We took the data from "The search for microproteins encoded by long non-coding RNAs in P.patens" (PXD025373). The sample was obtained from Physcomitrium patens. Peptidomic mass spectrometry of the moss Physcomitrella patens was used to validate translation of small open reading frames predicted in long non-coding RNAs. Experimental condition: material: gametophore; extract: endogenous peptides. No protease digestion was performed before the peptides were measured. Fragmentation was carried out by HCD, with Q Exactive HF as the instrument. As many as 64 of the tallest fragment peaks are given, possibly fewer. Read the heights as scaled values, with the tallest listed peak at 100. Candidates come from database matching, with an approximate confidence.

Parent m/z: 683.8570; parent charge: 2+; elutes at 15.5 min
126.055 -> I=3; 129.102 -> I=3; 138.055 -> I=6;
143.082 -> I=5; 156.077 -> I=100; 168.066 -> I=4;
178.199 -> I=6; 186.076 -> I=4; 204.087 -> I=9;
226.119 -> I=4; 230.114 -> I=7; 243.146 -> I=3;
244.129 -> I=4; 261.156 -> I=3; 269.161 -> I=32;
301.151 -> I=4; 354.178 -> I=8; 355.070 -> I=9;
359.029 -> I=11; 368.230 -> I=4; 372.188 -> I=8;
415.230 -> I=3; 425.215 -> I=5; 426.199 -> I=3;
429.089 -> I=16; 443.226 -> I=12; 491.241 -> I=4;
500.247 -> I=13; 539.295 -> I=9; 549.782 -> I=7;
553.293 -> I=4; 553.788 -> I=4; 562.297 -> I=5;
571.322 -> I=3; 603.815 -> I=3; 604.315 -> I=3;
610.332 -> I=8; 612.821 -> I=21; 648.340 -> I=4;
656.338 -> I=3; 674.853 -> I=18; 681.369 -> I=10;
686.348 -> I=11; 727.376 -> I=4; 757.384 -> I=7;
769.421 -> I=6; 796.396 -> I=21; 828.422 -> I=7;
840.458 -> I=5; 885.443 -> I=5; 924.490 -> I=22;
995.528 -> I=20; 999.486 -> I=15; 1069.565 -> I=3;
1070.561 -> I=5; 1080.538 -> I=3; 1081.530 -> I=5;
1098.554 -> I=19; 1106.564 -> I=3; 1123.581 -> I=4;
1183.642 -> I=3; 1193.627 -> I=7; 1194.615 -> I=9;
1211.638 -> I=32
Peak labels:
* 156.077 = y1 +H
* 269.161 = y2 +L
* 368.230 = y3 +V
* 539.295 = y5 +GN
* 610.332 = y6 +A
* 681.369 = y7 +A
* 796.396 = y8 +D
* 924.490 = y9 +K
* 995.528 = y10 +A
* 1123.581 = y11 +Q
* 562.297 = y11^2
* 612.821 = y12^2 +T
* 648.340 = y13^2 +A
* 143.082 = b2 +AA
* 244.129 = b3 +T
* 372.188 = b4 +Q
* 443.226 = b5 +A
* 571.322 = b6 +K
* 686.348 = b7 +D
* 757.384 = b8 +A
* 828.422 = b9 +A
* 885.443 = b10 +G
* 999.486 = b11 +N
* 500.247 = b11^2
* 1098.554 = b12 +V
* 549.782 = b12^2
* 1211.638 = b13 +L
* 1106.564 = y11-NH3
* 553.293 = y11-H2O^2
* 553.788 = y11-NH3^2
* 603.815 = y12-H2O^2
* 226.119 = b3-H2O
* 354.178 = b4-H2O
* 425.215 = b5-H2O
* 426.199 = b5-NH3
* 491.241 = b11-H2O^2
* 1080.538 = b12-H2O
* 1081.530 = b12-NH3
* 1193.627 = b13-H2O
* 1194.615 = b13-NH3
* 415.230 = a5
* 1070.561 = a12
* 1183.642 = a13
* 674.853 = p-H2O^2
* 230.114 = int TQ
* 301.151 = int ATQ
* 604.315 = y12-H2O^2 iso1
Sequences that fit:
* AATQAKDAAGNVLH 99%
Mods: none | Monoisotopic mass: 1365.7001 Da | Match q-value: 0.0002 | Source protein: Uncharacterized protein (LOC112289949, A9SU24) | Protein positions: 174-187 | Organism: Physcomitrium patens | Neutral mass: 1365.699 Da